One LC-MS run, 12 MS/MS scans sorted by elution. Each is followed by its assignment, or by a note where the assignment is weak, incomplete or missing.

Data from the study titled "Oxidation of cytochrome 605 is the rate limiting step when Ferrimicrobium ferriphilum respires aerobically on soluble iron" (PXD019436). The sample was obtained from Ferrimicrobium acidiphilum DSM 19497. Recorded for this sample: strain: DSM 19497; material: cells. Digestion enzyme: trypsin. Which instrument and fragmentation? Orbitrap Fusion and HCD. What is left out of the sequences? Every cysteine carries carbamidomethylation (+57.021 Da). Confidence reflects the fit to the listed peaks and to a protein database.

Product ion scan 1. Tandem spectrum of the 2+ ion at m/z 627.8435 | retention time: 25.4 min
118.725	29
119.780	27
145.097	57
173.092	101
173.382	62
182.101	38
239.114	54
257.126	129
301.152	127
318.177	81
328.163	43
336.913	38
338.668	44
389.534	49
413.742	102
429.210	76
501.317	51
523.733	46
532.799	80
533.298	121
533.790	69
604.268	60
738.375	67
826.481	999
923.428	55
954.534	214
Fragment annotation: y4 at 501.317, y7 at 826.481, y7++ at 413.742, y8 at 954.534, b2 at 173.092, b3 at 301.152, b4 at 429.210, y9-H2O++ at 532.799, y9-NH3++ at 533.298, a2 at 145.097, internal-QQ at 257.126, internal-AQQ at 328.163
Interpretation: TAQQPEVNLVR
Chance of being right: 80%

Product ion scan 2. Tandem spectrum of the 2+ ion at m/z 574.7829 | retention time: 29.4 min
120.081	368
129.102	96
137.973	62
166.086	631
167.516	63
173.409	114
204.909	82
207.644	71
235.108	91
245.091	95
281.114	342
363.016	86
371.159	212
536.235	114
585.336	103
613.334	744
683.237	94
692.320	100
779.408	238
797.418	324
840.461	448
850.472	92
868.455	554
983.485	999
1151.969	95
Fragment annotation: y1 at 166.086, y2 at 281.114, y5 at 536.235, b5 at 613.334, b7 at 797.418, b8 at 868.455, b9 at 983.485, b7-H2O at 779.408, a5 at 585.336, a8 at 840.461, internal-PSAD at 371.159, imm F at 120.081
Interpretation: VRVEEPSADF
Chance of being right: 85%
Precursor error: +0.3 ppm

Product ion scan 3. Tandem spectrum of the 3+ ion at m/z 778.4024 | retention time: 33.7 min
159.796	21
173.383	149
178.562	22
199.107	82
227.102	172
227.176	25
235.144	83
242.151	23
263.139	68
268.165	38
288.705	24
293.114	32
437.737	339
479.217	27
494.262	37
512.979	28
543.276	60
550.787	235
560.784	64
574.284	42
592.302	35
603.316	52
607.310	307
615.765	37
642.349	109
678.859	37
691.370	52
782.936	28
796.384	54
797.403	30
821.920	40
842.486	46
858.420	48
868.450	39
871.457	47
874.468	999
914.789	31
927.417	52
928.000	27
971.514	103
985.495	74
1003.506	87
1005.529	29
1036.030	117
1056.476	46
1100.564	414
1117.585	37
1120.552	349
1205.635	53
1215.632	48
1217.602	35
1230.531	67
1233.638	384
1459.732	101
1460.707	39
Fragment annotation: y5 at 607.310, y8 at 874.468, y8++ at 437.737, y9 at 1003.506, y10 at 1100.564, y10++ at 550.787, y15++ at 821.920, y16++ at 871.457, y17++ at 928.000, y18++ at 971.514, y19++ at 1036.030, b2 at 263.139, b4 at 479.217, b5 at 592.302, b6 at 691.370, b9 at 1005.529, b10 at 1120.552, b10++ at 560.784, b11 at 1233.638, b13 at 1459.732, y9-H2O at 985.495, b5-H2O at 574.284, b9-H2O++ at 494.262, b11-H2O at 1215.632, a2 at 235.144, internal-PE-CO at 199.107, internal-PE at 227.102, internal-PGI at 268.165, internal-YE at 293.114
Interpretation: VYESIVKGEN(deam)IPEPGIPESFK
Chance of being right: 99%
Precursor error: +0.7 ppm

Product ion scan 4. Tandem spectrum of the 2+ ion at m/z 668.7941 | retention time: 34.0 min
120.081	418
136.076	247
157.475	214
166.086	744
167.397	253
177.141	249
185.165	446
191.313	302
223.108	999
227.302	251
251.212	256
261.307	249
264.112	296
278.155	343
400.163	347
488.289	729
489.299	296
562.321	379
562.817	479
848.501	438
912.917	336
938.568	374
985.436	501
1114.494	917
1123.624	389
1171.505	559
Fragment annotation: y1 at 166.086, y2 at 223.108, b9 at 985.436, b10 at 1114.494, b11 at 1171.505, imm F at 120.081
Interpretation: ADTFNHLDAEGF
Chance of being right: 60%

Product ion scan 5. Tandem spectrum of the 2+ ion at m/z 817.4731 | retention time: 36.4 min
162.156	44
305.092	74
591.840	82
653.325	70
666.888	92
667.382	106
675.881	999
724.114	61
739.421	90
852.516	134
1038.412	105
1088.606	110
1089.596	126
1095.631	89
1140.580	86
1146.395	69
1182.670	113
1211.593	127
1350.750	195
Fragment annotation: y6 at 739.421, y7 at 852.516, y10 at 1095.631, y11 at 1182.670, y11++ at 591.840, y13 at 1350.750, y13++ at 675.881
Interpretation: LGIPASGSVIHTLNVR
Chance of being right: 90%
Precursor error: +0.3 ppm

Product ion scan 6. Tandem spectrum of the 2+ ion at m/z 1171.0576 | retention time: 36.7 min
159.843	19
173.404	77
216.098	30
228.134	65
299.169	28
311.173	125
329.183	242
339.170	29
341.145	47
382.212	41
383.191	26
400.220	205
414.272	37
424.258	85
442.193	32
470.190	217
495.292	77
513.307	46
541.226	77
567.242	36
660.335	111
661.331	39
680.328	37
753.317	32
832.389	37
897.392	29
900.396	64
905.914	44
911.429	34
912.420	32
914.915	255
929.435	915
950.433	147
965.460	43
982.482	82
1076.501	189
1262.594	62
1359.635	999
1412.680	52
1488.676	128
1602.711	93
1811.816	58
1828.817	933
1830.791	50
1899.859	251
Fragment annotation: y5 at 660.335, y7 at 832.389, y8 at 929.435, y9 at 1076.501, y10 at 1262.594, y11 at 1359.635, y11++ at 680.328, y12 at 1488.676, y13 at 1602.711, y15 at 1828.817, y15++ at 914.915, y16 at 1899.859, y16++ at 950.433, b2 at 228.134, b3 at 329.183, b5 at 513.307, b9 at 982.482, b12 at 1412.680, y8-H2O at 911.429, y8-NH3 at 912.420, y15-NH3 at 1811.816, y15-H2O++ at 905.914, b3-H2O at 311.173, b4-H2O at 424.258, b5-H2O at 495.292, b9-NH3 at 965.460, internal-NT at 216.098, internal-PEN at 341.145, internal-NTIA at 400.220, internal-PENE at 470.190, internal-PENEP at 567.242
Interpretation: INTIAPENEPWFPGDEQVER
Chance of being right: 99%
Precursor error: -0.7 ppm

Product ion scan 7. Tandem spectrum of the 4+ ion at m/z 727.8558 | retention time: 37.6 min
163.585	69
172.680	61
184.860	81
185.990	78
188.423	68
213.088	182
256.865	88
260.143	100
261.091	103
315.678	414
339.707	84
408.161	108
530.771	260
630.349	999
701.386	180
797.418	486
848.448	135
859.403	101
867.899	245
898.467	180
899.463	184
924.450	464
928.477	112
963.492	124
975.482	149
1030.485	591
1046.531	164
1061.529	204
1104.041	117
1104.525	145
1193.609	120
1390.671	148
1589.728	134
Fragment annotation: y6 at 630.349, y6++ at 315.678, y7 at 701.386, y8 at 848.448, y10++ at 530.771, b2 at 260.143, b15++ at 867.899, b16++ at 924.450, b18++ at 1030.485, internal-PD at 213.088
Interpretation: MKPTDMLDQ(deam)ESLKTDIPDFAPGDTLK isolated at M+1
Chance of being right: 90%

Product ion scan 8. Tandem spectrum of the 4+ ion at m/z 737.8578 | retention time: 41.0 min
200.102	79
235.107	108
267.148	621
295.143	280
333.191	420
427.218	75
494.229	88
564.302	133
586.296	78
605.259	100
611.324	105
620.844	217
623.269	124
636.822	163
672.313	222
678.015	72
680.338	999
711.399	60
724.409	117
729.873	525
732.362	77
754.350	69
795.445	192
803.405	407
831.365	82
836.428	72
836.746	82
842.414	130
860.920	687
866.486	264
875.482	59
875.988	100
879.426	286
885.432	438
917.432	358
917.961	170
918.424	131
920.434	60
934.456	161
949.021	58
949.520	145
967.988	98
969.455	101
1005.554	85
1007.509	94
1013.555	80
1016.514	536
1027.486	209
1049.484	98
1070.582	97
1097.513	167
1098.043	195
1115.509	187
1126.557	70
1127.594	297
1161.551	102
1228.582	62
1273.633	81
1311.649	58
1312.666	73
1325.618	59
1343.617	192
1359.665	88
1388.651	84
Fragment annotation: y2 at 333.191, y7 at 831.365, y10++ at 586.296, y11++ at 636.822, y12 at 1359.665, y12++ at 680.338, y13++ at 729.873, y14++ at 803.405, y15++ at 860.920, y17++ at 967.988, y18++ at 1016.514, y18+++ at 678.015, y19++ at 1098.043, y19+++ at 732.362, y22+++ at 842.414, y23+++ at 885.432, y24+++ at 934.456, b2 at 295.143, b6 at 754.350, b9 at 1115.509, b10 at 1228.582, b11 at 1343.617, b11++ at 672.313, y8-H2O at 969.455, y18-H2O++ at 1007.509, b11-H2O at 1325.618, a2 at 267.148, internal-PTID at 427.218, internal-SDKY at 494.229
Interpretation: FFESDKYPTIDFVSTAIRPNGDDWK
Chance of being right: 99%
Precursor error: -0.3 ppm

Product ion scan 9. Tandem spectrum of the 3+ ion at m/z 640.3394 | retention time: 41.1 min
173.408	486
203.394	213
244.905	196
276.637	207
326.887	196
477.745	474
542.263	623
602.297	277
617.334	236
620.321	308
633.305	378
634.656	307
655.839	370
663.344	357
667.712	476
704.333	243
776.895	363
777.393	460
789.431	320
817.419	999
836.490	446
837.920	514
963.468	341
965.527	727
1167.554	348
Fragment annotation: y8 at 836.490, y9 at 965.527, b5 at 633.305, b6 at 704.333, b7 at 817.419, b8++ at 477.745, b9++ at 542.263, prec-NH3+++ at 634.656
Interpretation: VRFDDALHEFTTIAGVK
Chance of being right: 90%
Precursor error: +0.8 ppm

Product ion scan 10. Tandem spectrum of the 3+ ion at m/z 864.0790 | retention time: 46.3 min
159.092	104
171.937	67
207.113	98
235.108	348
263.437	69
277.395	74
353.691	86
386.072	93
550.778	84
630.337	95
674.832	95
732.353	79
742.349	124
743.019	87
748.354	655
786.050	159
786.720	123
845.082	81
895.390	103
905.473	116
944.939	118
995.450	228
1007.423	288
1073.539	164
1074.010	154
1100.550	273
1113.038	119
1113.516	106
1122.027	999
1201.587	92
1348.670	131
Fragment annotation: y10 at 1100.550, y10++ at 550.778, y11 at 1201.587, y12 at 1348.670, y12++ at 674.832, y13++ at 732.353, y16++ at 944.939, y17++ at 995.450, y20++ at 1122.027, y20+++ at 748.354, y21+++ at 786.050, b2 at 235.108, y20-H2O++ at 1113.038, y20-NH3++ at 1113.516, a2 at 207.113
Interpretation: YALPGVTN(deam)YFDFTPQ(deam)HTASFVGR
Chance of being right: 85%
Precursor error: -0.9 ppm

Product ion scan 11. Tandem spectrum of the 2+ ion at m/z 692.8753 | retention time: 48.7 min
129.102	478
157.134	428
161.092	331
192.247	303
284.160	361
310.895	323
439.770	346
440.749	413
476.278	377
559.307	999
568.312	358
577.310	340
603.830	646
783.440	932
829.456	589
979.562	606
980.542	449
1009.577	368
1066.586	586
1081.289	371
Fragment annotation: y2 at 161.092, b8 at 783.440, b9++ at 440.749, b10 at 979.562, b11 at 1066.586, b12++ at 577.310, b12-H2O++ at 568.312, b13-H2O++ at 603.830, internal-SPV at 284.160
Interpretation: KAPALTNSPVSSAAA
Chance of being right: 90%
Precursor error: +0.2 ppm

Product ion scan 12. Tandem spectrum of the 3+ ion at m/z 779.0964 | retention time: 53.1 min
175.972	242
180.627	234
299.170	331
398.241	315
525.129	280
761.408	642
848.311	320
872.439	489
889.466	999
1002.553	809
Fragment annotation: y7 at 761.408, y8 at 889.466, y9 at 1002.553, b3 at 299.170, b4 at 398.241, y8-NH3 at 872.439
Interpretation: GIQVVNVFFGGTLIQDLETVGK isolated at M+1
Chance of being right: 60%